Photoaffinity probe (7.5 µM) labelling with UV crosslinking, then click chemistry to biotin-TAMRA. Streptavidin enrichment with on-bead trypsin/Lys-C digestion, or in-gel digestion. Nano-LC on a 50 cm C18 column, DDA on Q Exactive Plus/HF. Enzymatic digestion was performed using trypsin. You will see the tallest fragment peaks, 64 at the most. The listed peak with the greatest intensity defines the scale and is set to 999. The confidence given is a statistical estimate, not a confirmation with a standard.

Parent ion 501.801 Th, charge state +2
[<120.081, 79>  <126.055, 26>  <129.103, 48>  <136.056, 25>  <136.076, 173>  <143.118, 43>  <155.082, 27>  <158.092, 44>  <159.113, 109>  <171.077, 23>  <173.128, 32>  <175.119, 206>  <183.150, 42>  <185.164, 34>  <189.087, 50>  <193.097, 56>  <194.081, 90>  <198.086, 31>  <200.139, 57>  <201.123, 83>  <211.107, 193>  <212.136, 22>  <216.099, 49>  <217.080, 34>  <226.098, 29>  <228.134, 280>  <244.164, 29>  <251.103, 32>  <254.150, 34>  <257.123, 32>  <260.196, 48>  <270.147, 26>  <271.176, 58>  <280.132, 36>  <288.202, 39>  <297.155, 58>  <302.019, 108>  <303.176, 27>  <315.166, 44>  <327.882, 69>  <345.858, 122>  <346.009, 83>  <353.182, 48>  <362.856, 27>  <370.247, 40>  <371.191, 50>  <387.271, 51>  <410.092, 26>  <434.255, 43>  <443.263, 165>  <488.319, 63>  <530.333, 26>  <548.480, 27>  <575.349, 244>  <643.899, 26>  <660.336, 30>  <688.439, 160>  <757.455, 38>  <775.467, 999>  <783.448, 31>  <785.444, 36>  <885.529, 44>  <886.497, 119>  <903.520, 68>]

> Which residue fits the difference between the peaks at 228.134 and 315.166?
Between the peaks lies a gap of 87.032, matching serine (S), for which the residue mass is 87.032.

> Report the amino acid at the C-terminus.
It is arginine (R).

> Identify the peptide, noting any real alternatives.
VQSLSTVLR 0.99

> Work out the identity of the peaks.
158.09: y1-NH3 | 171.08: int(ST-H2O) | 173.13: int(SL-CO) | 175.12: y1 | 189.09: int(ST) | 198.09: int(QS-H2O) | 200.14: a2 | 201.12: int(SL) | 211.11: b2-NH3 | 216.10: int(QS) | 228.13: b2 | 271.18: y2-NH3 | 288.20: y2 | 297.16: b3-H2O | 315.17: b3 | 370.25: y3-NH3 | 387.27: y3 | 443.26: y8-H2O²⁺ | 488.32: y4 | 575.35: y5 | 688.44: y6 | 757.46: y7-H2O | 775.47: y7 | 886.50: y8-NH3 | 903.52: y8

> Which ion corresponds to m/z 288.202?
The signal at m/z 288.202 corresponds to y2, namely the last 2 residues (LR), charge 1+.

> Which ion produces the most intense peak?
m/z 775.467 is labelled y7, which refers to the last 7 residues (SLSTVLR), charge 1+.